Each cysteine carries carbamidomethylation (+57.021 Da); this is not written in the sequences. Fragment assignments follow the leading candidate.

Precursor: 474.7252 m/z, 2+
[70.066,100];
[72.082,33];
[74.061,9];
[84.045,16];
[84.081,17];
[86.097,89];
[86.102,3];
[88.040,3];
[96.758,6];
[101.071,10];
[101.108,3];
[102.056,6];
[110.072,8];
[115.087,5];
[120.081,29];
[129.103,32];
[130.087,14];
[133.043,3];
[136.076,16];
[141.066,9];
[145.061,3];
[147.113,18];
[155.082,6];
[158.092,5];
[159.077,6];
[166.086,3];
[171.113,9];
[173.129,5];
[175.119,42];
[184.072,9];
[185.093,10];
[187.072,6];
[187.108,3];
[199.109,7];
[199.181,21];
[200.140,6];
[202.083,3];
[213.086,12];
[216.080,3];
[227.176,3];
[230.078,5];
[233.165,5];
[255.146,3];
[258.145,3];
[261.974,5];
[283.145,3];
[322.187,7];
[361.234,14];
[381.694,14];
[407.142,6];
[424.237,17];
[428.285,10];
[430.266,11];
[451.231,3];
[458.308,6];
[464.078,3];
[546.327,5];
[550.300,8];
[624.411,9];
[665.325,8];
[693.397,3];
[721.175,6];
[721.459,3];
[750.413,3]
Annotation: y1 (175.119), y2 (322.187), y3 (451.231), y4 (550.300), y5 (665.325), y6++ (381.694), b2 (187.072), y1-NH3 (158.092), a2 (159.077), immonium P (70.066), immonium V (72.082), immonium E-H2O (84.045), immonium D (88.040), immonium E (102.056), immonium F (120.081)
Likeliest peptide: ADPDVEFR
Confidence: 99%
Share of listed intensity explained: 38%
Backbone bonds with an ion: 6 of 7
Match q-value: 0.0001
Protein match: Aminopeptidase (TRIADDRAFT_63531, B3RHX6)
Position in protein: 6-13
Precursor neutral mass: 947.436 Da
Order not shown by the fragments: A1-D2

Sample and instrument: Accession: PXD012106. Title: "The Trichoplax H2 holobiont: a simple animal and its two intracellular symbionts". The sample comes from Trichoplax sp. H2. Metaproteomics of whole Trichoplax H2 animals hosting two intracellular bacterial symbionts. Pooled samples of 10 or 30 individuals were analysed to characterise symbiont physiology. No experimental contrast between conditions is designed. Enzyme: trypsin. Fragmentation was carried out by HCD, with Q Exactive as the instrument.